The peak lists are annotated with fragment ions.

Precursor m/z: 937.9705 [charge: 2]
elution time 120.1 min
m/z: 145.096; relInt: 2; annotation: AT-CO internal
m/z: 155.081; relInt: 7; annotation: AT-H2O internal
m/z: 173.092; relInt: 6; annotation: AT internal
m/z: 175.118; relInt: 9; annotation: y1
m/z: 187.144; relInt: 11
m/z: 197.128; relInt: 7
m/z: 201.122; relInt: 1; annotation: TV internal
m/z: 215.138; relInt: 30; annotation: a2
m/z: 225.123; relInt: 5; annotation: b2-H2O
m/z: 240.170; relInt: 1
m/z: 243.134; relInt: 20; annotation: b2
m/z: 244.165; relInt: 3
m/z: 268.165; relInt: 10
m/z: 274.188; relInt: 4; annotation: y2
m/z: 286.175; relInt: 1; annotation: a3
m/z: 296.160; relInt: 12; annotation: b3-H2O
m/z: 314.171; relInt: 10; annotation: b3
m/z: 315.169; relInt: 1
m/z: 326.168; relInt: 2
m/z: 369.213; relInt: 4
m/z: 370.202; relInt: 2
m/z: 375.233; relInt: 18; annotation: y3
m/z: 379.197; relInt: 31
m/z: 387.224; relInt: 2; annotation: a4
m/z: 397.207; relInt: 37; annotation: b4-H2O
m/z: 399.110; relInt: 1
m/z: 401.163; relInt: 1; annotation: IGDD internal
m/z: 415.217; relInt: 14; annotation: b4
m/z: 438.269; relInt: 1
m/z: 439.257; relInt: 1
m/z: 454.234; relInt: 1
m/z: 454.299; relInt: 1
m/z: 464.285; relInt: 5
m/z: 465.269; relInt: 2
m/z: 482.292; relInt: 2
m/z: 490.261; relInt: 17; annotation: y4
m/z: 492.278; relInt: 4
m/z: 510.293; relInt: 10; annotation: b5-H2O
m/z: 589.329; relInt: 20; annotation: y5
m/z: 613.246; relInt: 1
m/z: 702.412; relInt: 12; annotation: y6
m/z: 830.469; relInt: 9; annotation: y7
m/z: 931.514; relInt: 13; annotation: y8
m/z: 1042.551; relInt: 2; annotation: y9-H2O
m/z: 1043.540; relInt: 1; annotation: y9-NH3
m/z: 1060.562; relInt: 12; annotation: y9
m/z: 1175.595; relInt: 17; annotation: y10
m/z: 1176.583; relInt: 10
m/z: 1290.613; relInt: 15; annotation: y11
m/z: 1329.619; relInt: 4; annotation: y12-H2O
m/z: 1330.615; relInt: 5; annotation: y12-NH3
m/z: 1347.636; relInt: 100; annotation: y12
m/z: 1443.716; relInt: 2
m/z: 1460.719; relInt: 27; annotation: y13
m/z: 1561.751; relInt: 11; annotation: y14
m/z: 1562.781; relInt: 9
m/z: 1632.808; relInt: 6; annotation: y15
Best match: EIATIGDDETQIVDTVR
Estimated probability: 0.99
Next best: nothing close
Modifications: none
Molecular formula: C78H131N21O32
Bonds covered: 15 of 16
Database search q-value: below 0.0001
Neutral mass: 1873.926 Da
Order taken from the database: E1-I2

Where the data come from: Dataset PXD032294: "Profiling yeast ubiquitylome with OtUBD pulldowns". Taxonomy: Saccharomyces cerevisiae. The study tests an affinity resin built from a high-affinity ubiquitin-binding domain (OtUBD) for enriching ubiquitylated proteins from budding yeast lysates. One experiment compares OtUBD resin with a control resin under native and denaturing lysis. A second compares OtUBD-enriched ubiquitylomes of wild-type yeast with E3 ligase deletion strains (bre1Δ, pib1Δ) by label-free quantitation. Recorded for this sample: material: whole cell lysate, affinity pulldown eluate; medium: YPD; time: mid-exponential phase. Proteins were subjected to digestion with trypsin. For these measurements the instrument was Q Exactive.